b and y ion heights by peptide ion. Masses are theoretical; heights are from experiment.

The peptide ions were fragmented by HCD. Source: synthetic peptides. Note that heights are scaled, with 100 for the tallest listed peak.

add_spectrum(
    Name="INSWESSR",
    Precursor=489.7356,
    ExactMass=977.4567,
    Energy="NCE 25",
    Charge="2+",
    masses=np.array([175.12,228.13,262.15,315.17,332.66,349.18,376.17,433.19,478.23,664.30,751.34,865.38]),
    heights=np.array([1,36,3,9,2,17,3,5,37,26,100,44]),
    label=["y1","b2","y2","b3","y5++","y3","y6++","y7++","y4","y5","y6","y7"]
)

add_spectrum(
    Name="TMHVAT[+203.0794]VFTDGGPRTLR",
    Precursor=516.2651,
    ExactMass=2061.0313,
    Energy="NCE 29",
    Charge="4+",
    masses=np.array([175.12,233.10,370.15,378.73,436.24,469.22,486.76,508.27,540.26,560.30,609.83,756.45]),
    heights=np.array([12,6,100,88,6,37,16,6,17,40,25,7]),
    label=["y1","b2","b3","y7++","y8++","b4","y9++","y12+++","b5","y10++","y11++","y7"]
)

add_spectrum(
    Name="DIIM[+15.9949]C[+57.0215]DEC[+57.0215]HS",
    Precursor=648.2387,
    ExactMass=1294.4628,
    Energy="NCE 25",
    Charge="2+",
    masses=np.array([229.12,243.11,342.20,403.14,477.64,489.24,532.18,534.18,590.73,595.72,647.21,649.27,807.24,954.28,1067.36,1190.43]),
    heights=np.array([45,3,18,6,27,10,6,100,3,3,13,1,56,84,36,2]),
    label=["b2","y2","b3","y3","y7++","b4","y4","y8++","y9++","b9++","y5","b5","y6","y7","y8","b9"]
)

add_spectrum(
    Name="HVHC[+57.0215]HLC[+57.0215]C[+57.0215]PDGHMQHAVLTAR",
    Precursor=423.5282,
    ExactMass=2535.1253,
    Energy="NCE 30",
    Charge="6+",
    masses=np.array([175.12,237.13,246.16,336.15,347.20,392.69,407.55,460.29,472.70,478.24,504.20,552.72,559.36,590.57,610.82,630.39,636.25,658.76,668.33,671.28,687.27,755.80,767.45,784.37,885.35,1026.55]),
    heights=np.array([46,31,29,49,74,28,5,100,32,16,17,14,41,25,11,31,5,5,17,18,5,14,17,10,11,3]),
    label=["y1","b2","y2","b5++","y3","b6++","y11+++","y4","b7++","y13+++","b12+++","b8++","y5","b14+++","y11++","y6","b15+++","b10++","y12++","b5","b11++","b12++","y7","b6","b14++","y9"]
)

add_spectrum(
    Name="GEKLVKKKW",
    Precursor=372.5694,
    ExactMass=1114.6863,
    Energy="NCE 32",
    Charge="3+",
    masses=np.array([187.07,205.10,295.19,315.17,333.19,344.73,401.27,428.25,456.31,461.29,465.32,527.32,529.84,589.38,655.41,688.45,783.51,801.53]),
    heights=np.array([37,40,9,23,100,17,29,97,17,80,100,20,9,71,6,37,6,26]),
    label=["b2","y1","y4++","b3","y2","y5++","y6++","b4","b8++","y3","y7++","b5","y8++","y4","b6","y5","b7","y6"]
)

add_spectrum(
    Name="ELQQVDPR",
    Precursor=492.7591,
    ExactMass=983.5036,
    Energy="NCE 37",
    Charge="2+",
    masses=np.array([175.12,243.13,272.17,387.20,486.27,614.33,742.38]),
    heights=np.array([9,1,100,1,1,4,3]),
    label=["y1","b2","y2","y3","y4","y5","y6"]
)

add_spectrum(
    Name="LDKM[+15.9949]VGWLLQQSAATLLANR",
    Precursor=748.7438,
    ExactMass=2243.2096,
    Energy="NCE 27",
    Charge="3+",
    masses=np.array([175.12,289.16,344.21,360.20,423.71,473.28,480.25,504.25,522.79,536.80,586.37,586.82,600.83,603.32,643.36,660.34,664.86,687.41,708.37,743.89,758.45,779.41,829.49,829.93,846.42,886.47,916.52,959.50,1008.56,1044.58,1072.59,1172.64,1200.64,1285.72,1328.70]),
    heights=np.array([6,12,3,36,4,50,8,6,12,9,39,16,13,28,7,8,15,65,11,6,93,6,65,4,40,2,100,41,8,71,34,26,13,7,2]),
    label=["y1","y2","y6++","y3","b7++","y4","b8++","b4","y10++","b9++","y5","y11++","b10++","b5","y12++","b6","b11++","y6","b12++","b13++","y7","b14++","y8","b15++","b7","b16++","y9","b8","y18++","y10","b9","y11","b10","y12","b11"]
)

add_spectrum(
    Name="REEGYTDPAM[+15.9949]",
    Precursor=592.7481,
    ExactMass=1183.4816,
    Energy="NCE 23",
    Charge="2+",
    masses=np.array([166.05,237.09,286.15,334.14,415.19,426.18,449.17,472.22,474.71,510.23,550.22,635.28,736.33,770.30,851.35,948.41,1019.44]),
    heights=np.array([79,10,2,94,2,2,14,1,14,5,7,12,15,1,100,6,70]),
    label=["y1","y2","b2","y3","b3","b7++","y4","b4","b8++","b9++","y5","b5","b6","y7","b7","b8","b9"]
)

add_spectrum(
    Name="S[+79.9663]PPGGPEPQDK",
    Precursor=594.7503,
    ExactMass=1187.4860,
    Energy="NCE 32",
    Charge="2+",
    masses=np.array([147.11,262.14,462.72,487.25,511.25,713.35,770.37,827.39,924.44]),
    heights=np.array([13,13,31,40,37,35,24,74,100]),
    label=["y1","y2","y9++","y4","y10++","y6","y7","y8","y9"]
)

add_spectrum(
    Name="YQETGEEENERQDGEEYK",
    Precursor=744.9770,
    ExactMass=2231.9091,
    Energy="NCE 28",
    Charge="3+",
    masses=np.array([147.11,292.13,310.18,421.17,439.22,522.22,625.28,634.28,698.80,763.32,827.84,856.36,897.86,906.88,962.38,971.40,1035.43]),
    heights=np.array([2,36,6,9,1,2,5,2,4,7,3,26,2,41,18,100,6]),
    label=["y1","b2","y2","b3","y3","b4","y5","y10++","y11++","y12++","y13++","y14++","b15++","y15++","b16++","y16++","y17++"]
)

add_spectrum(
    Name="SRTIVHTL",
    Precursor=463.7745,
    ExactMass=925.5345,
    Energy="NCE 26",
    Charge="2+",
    masses=np.array([132.10,233.15,244.14,345.19,347.70,370.21,398.23,458.27,469.28,557.34,683.41,694.40]),
    heights=np.array([2,37,2,1,79,15,100,7,2,60,2,44]),
    label=["y1","y2","b2","b3","b6++","y3","b7++","b4","y4","b5","y6","b6"]
)

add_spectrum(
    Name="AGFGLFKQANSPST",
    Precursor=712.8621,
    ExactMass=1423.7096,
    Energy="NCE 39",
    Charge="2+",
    masses=np.array([120.07,129.07,207.10,276.13,304.15,333.16,391.18,446.24,561.29,575.30,593.31,677.34,721.40,832.42,849.46,920.50,979.48,1034.54,1121.57]),
    heights=np.array([10,8,33,12,100,38,13,20,1,7,8,1,6,7,12,8,3,4,3]),
    label=["y1","b2","y2","b3","y3","b4","y4","b5","b11++","y11++","b6","y13++","b7","y8","b8","b9","y9","b10","b11"]
)

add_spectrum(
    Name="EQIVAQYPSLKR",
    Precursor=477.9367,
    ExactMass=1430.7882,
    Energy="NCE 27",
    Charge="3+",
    masses=np.array([175.12,258.11,300.70,303.21,371.19,382.23,416.30,446.26,470.26,481.77,503.33,531.31,541.30,587.85,600.38,669.36,763.45,891.50,962.54]),
    heights=np.array([4,15,16,1,3,17,1,13,1,100,6,75,2,38,68,2,27,6,10]),
    label=["y1","b2","y5++","y2","b3","y6++","y3","y7++","b4","y8++","y4","y9++","b5","y10++","y5","b6","y6","y7","y8"]
)